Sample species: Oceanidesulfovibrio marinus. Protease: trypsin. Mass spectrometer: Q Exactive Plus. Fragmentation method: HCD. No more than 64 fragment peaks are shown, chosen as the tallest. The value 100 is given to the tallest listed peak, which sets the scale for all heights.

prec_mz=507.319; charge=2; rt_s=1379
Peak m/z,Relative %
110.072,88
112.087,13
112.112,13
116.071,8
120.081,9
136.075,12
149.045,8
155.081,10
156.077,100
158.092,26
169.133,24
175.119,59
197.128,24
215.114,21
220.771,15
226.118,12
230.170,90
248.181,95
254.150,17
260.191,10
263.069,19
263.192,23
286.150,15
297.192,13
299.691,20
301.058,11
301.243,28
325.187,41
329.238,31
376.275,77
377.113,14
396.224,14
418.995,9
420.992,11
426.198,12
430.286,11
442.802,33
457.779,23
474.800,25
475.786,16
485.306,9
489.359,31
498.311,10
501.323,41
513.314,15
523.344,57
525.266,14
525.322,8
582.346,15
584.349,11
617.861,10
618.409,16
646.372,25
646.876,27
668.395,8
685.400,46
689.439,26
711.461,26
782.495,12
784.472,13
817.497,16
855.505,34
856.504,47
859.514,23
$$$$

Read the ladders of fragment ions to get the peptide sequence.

With a charge of 2+, the precursor at m/z 507.319 amounts to 1012.623 Da as a neutral molecule.

y ladder, starting at 19.018 for water plus a proton, read from the C-terminus:
y1 175.119: +156.101 = R
y(n) 513.314: +338.195 = a gap of unknown composition
y(n) 584.349: +71.035 = A
y(n) 685.400: +101.051 = T
Between the last y ion and the whole peptide (MH+): 328.23 = V with the terminal +229.16

In the b series, reading runs from the N-terminus and begins at a proton (1.007):
b1 329.238: +328.231 = V with the terminal +229.16
b2 430.286: +101.048 = T
b3 501.323: +71.037 = A
b5 711.461: +210.138 = a gap that could be L/I + P
b6 782.495: +71.034 = A
Subtract the last b ion from the whole peptide (MH+, less water): 213.13 = a gap that could be G + R, or N + V

Given the precursor mass, the b ion at 782.495 and the y ion at 175.119 break bonds that are 57.02 apart: G

Combined: (tmt)-VTA[210.138]AGR. These steps give only the mass of each gap.

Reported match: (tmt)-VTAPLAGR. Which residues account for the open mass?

The gap of 210.138 is PL, calculated 210.137.
The whole peptide comes to 1012.623 Da, against 1012.623 measured.

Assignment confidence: 0.99
What each peak is:
  175.119 y1
  513.314 y5
  584.349 y6
  685.400 y7
  329.238 b1
  430.286 b2
  501.323 b3
  711.461 b5
  782.495 b6
  158.092 y1-NH3
  215.114 y2-NH3
  286.150 y3-NH3
  301.243 a1
  498.311 precursor-H2O^2+
  112.087 R-NH3 immonium
  230.170 intact tag